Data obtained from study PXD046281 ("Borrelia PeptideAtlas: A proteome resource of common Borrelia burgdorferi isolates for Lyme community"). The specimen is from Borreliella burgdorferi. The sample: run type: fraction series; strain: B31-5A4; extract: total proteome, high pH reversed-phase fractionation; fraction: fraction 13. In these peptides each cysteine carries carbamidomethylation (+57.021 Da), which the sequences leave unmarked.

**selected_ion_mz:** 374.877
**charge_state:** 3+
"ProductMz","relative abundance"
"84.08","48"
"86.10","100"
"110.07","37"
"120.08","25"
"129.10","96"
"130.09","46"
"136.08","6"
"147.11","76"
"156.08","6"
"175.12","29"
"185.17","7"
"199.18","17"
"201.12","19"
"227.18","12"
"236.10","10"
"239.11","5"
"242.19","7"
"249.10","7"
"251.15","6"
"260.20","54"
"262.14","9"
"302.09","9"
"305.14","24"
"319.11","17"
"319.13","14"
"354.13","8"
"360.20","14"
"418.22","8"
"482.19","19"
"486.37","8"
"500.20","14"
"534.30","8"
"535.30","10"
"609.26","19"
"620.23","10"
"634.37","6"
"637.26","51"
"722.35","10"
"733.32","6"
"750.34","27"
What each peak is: y1 147.11 | y2 260.20 | y4 486.37 | b5 637.26 | b5^2 319.13 | b6 750.34 | y1-H2O 129.10 | y1-NH3 130.09 | y2-H2O 242.19 | b5-NH3 620.23 | b6-NH3 733.32 | a5 609.26 | a6 722.35 | int LL-CO 199.18 | int LL 227.18 | imm. K-NH3 84.08 | imm. L/I 86.10
Top candidate: (+42.01)-S(+79.97)IKAN(+0.98)LLIK
Certainty: almost certain, 99%
Explained intensity: 66%
Cleavages seen: 4 of 8